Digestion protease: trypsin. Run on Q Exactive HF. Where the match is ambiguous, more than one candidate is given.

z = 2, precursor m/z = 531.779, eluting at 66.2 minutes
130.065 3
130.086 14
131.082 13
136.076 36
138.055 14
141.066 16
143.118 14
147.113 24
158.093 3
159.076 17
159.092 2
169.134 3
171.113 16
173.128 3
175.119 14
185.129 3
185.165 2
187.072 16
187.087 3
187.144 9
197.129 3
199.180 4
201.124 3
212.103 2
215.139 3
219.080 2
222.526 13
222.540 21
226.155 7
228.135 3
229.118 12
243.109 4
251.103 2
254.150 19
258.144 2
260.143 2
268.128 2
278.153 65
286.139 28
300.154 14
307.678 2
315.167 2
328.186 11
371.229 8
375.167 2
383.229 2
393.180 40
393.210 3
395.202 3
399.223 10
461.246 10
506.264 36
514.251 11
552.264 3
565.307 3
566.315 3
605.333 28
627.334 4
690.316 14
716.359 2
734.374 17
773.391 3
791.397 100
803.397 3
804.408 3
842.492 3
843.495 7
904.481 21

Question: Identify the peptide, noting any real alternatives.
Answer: GTLGEVIDMK, high

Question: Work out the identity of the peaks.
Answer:
147.113  y1
278.153  y2
393.180  y3
506.264  y4
605.333  y5
734.374  y6
791.397  y7
904.481  y8
159.076  b2
130.086  y1-NH3
260.143  y2-H2O
375.167  y3-H2O
716.359  y6-H2O
773.391  y7-H2O
141.066  b2-H2O
254.150  b3-H2O
131.082  a2
143.118  internal-LG-CO
171.113  internal-LG
187.072  internal-GE
187.144  internal-TL-CO
197.129  internal-TL-H2O
201.124  internal-EV-CO
215.139  internal-TL
229.118  internal-EV
268.128  internal-GEV-H2O
286.139  internal-GEV
300.154  internal-LGE
328.186  internal-VID
399.223  internal-LGEV

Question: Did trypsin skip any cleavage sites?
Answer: The peptide contains none.

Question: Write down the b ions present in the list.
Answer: b2.

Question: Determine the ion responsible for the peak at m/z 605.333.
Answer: mz=605.333; ion=y5; description=the last 5 residues (VIDMK), charge 1+

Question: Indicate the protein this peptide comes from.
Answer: isopentenyl-diphosphate Delta-isomerase (KK1_018756, A0A151TAV8), residues 288 to 297.